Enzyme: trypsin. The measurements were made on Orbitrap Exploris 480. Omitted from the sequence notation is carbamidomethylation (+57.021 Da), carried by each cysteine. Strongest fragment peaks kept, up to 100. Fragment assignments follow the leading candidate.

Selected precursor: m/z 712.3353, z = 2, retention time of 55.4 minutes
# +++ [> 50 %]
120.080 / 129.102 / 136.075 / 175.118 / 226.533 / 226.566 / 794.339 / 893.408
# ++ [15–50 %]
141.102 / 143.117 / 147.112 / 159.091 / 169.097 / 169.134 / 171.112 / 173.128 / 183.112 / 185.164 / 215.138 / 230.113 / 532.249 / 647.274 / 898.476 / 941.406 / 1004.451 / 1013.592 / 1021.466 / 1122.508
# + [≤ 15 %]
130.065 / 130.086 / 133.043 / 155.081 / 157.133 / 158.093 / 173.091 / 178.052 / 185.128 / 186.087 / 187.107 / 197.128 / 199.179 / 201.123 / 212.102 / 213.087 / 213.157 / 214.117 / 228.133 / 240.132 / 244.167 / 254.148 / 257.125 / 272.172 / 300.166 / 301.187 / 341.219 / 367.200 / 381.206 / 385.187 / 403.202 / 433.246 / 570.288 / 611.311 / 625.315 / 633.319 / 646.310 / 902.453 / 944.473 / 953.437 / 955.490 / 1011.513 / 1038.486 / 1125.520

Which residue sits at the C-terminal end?
Residue: arginine (R).

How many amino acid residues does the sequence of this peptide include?
Length: 12 residues.

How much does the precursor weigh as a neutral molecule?
Take the m/z, subtract 1.00728, multiply what remains by 2, and you get 1422.656 Da.

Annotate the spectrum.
[(175.118, "y1 +R"), (532.249, "y4 +ENN"), (647.274, "y5 +D"), (794.339, "y6 +F"), (893.408, "y7 +V"), (1122.508, "y9 +TQ"), (171.112, "b2 +LG"), (403.202, "b4 +MT"), (1021.466, "b9"), (158.093, "y1-NH3"), (385.187, "b4-H2O"), (1004.451, "b9-NH3"), (143.117, "a2"), (120.080, "Imm-F")]

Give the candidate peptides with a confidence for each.
1) LGMTQVFDENNR (99%)